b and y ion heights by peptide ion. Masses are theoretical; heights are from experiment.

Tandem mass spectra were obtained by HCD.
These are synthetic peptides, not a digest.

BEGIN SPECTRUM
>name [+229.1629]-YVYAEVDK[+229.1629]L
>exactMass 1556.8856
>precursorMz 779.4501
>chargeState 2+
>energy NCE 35
m/z	Int.	ion
393.234	869	b1
489.360	999	y2
492.302	629	b2
604.387	200	y3
655.365	380	b3
703.455	230	y4
713.903	140	b8 2+
726.402	230	b4
832.498	210	y5
855.445	330	b5
903.535	210	y6
954.513	160	b6
1066.598	270	y7
1069.540	240	b7
1165.667	190	y8
END SPECTRUM

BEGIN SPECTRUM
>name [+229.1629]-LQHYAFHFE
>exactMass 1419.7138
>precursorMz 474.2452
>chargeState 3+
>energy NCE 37
m/z	Int.	ion
148.060	140	y1
295.129	200	y2
304.690	440	b3 2+
343.254	440	b1
386.221	470	b4 2+
421.740	659	b5 2+
432.188	200	y3
471.313	999	b2
495.274	70	b6 2+
563.803	10	b7 2+
579.256	40	y4
608.372	450	b3
650.293	50	y5
771.435	120	b4
813.357	20	y6
842.472	180	b5
989.541	120	b6
END SPECTRUM

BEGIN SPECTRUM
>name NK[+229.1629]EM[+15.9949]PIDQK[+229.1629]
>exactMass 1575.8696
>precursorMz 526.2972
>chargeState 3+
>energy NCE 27
m/z	Int.	ion
236.658	120	b2 2+
301.179	190	b3 2+
374.697	509	b4 2+
376.276	250	y1
415.253	999	y5 2+
423.223	120	b5 2+
472.308	350	b2
479.765	380	b6 2+
488.770	130	y6 2+
504.334	330	y2
537.279	100	b7 2+
601.351	320	b3
619.361	989	y3
732.445	70	y4
748.386	709	b4
829.498	669	y5
END SPECTRUM

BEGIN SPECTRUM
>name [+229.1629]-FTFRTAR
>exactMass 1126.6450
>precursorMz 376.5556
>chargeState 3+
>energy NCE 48
m/z	Int.	ion
175.119	999	y1
246.156	320	y2
252.156	10	y4 2+
325.690	30	y5 2+
347.204	320	y3
376.214	30	y6 2+
377.239	599	b1
391.232	30	b4 2+
478.286	150	b2
625.355	20	b3
END SPECTRUM

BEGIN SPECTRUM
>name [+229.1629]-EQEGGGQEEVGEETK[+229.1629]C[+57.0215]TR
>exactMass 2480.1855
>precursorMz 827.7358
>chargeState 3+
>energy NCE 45
m/z	Int.	ion
175.119	500	y1
276.167	130	y2
359.213	999	b1
397.231	40	y4 2+
436.197	190	y3
447.755	160	y5 2+
487.271	739	b2
512.276	80	y6 2+
576.798	40	y7 2+
605.308	100	y8 2+
616.314	599	b3
654.843	110	y9 2+
673.335	480	b4
719.364	70	y10 2+
730.357	699	b5
783.885	20	y11 2+
787.378	609	b6
793.455	90	y4
894.503	220	y5
904.936	30	y14 2+
915.437	589	b7
933.447	50	y15 2+
1023.545	140	y6
1044.479	420	b8
1152.588	160	y7
1173.522	300	b9
1209.609	460	y8
1272.591	50	b10
1308.678	170	y9
1329.612	30	b11
1437.720	80	y10
1566.763	30	y11
END SPECTRUM

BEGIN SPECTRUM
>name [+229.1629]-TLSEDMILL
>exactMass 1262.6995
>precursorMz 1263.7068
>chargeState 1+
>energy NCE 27
m/z	Int.	ion
331.218	60	b1
444.302	100	b2
531.334	80	b3
660.377	120	b4
775.404	529	b5
906.444	519	b6
1019.528	999	b7
1132.612	699	b8
END SPECTRUM